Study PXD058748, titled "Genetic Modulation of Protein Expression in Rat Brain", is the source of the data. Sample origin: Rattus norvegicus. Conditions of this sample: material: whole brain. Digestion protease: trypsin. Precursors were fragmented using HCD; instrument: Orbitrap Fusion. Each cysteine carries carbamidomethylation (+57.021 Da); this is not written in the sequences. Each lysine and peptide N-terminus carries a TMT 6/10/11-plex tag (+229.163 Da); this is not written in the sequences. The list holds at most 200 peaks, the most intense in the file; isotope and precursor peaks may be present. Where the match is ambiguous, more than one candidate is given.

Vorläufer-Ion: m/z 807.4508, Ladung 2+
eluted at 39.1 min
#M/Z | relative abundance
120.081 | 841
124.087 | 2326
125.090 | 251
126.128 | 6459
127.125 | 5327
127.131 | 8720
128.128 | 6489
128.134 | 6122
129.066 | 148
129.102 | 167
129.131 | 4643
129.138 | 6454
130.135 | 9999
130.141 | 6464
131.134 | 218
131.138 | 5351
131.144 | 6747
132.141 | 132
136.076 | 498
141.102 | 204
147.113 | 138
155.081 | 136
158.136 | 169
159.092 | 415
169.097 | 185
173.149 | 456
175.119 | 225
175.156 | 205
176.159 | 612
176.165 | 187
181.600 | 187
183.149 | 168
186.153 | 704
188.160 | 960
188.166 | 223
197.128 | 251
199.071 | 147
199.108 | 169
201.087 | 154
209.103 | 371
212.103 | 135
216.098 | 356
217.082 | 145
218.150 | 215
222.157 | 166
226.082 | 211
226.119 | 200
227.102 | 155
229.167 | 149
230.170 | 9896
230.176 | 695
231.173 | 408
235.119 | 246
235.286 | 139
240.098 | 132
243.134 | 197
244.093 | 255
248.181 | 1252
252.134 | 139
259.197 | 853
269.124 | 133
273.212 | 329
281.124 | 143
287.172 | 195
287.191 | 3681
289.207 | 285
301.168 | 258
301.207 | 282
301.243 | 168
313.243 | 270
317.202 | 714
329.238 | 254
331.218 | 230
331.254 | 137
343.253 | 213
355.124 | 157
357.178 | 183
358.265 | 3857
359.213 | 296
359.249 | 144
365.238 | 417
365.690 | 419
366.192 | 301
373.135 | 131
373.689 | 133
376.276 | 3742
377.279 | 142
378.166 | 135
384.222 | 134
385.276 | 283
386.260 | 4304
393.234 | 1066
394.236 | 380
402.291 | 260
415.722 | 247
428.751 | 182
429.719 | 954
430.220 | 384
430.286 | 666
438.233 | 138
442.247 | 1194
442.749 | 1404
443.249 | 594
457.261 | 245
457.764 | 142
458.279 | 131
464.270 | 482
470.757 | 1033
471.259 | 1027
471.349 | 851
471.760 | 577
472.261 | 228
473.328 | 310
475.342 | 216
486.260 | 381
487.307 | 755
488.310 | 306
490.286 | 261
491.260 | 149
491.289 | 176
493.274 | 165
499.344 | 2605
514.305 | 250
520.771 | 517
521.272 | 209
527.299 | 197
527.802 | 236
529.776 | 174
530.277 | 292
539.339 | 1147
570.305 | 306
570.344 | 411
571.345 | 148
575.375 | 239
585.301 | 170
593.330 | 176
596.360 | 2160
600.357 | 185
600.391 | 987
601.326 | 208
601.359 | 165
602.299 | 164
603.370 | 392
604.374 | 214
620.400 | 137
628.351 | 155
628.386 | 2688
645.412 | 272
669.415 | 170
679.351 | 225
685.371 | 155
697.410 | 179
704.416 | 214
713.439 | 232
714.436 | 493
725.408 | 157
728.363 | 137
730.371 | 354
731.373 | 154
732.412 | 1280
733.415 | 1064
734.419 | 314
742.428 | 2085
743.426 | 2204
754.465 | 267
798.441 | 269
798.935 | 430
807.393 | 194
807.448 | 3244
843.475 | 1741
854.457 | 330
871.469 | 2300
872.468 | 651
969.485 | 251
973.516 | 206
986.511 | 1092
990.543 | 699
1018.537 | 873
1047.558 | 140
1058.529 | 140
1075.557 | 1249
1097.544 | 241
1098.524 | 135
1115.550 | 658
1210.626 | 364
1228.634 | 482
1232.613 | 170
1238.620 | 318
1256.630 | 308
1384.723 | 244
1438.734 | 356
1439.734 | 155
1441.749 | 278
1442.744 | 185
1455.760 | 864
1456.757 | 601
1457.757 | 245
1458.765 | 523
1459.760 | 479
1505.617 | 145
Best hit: GVLENEFGYK - 0.99
Elemental formula: C69[13C]8H118N14[15N]2O21 | Theoretical neutral mass: 1612.8867 Da | Mass error: +0.2 ppm | Explained intensity: 74% | Backbone bonds with an ion: 9 of 9 | From protein: Interleukin-1 receptor accessory protein (Il1rap, Q63621) | Location: 427-436 | Observed mass: 1612.887 Da | Order not shown by the fragments: none
Peak assignments: 130.135: reporter ion; 230.170: intact tag; 127.131: reporter ion; 131.144: reporter ion; 128.128: reporter ion; 130.141: reporter ion; 126.128: reporter ion; 129.138: reporter ion; 128.134: reporter ion; 131.138: reporter ion; 127.125: reporter ion; 129.131: reporter ion; 386.260: b2; 358.265: a2; 376.276: y1; 287.191: b1; 807.448: prec^2; 628.386: b4; 499.344: b3; 871.469: b6; 743.426: y4; 596.360: y3; 742.428: b5; 843.475: a6; 1075.557: b8; 539.339: y2; 986.511: y6; 600.391: a4; 1018.537: b7; 259.197: a1; 471.349: a3; 120.081: imm F; 990.543: a7; 1115.550: y7; 872.468: b6+i; 136.076: imm Y; 714.436: a5; 1228.634: y8; 798.935: prec-NH3^2; 231.173: intact tag+i; 1210.626: y8-H2O; 216.098: EN-CO internal; 1238.620: b9; 798.441: prec-H2O^2; 244.093: EN internal; 969.485: y6-NH3; 1097.544: y7-H2O; 131.134: reporter ion; 226.082: EN-H2O internal; 243.134: LE internal; 357.178: LEN internal; 355.124: ENE-H2O internal; 725.408: b5-NH3; 359.249: y1-NH3; 377.279: y1+i; 1047.558: a8; 1058.529: b8-NH3; 1098.524: y7-NH3; 132.141: reporter ion+i; 373.135: ENE internal